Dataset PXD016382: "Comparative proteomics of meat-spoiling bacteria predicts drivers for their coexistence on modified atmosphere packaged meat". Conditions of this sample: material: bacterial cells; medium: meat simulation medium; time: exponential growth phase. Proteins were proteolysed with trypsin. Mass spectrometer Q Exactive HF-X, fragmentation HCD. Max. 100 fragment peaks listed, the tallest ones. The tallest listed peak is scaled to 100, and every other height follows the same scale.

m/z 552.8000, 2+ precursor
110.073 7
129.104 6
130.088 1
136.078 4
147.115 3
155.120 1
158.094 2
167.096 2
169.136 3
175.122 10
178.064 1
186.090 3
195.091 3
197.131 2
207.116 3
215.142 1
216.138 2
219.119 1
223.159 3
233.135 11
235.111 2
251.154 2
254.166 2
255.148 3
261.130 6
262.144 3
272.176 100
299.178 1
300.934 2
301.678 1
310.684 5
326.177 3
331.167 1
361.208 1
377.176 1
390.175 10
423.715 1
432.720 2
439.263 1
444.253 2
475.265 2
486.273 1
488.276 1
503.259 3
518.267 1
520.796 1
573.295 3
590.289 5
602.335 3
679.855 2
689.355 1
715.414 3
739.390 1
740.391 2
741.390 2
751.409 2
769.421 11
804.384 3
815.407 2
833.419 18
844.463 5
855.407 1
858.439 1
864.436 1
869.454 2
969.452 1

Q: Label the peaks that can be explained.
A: 175.122: y1 +R | 272.176: y2 +P | 602.335: y5 +SKD | 715.414: y6 +I | 844.463: y7 +E | 261.130: b2 +M[Oxidation]I | 390.175: b3 +E | 503.259: b4 +I | 590.289: b5 +S | 833.419: b7 +KD | 158.094: y1-NH3 | 254.166: y2-H2O | 255.148: y2-NH3 | 197.131: b2-CH4SO | 326.177: b3-CH4SO | 439.263: b4-CH4SO | 769.421: b7-CH4SO | 815.407: b7-H2O | 233.135: a2 | 475.265: a4 | 520.796: precursor-CH4SO^2+ | 216.138: SK internal | 331.167: SKD internal | 444.253: ISKD internal

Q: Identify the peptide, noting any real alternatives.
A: M[Oxidation]IEISKDPR [0.99]

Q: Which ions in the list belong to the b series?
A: b2, b3, b4, b5 and b7.

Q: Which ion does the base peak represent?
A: m/z 272.176 corresponds to y2, i.e. the last 2 residues (PR), charge 1+.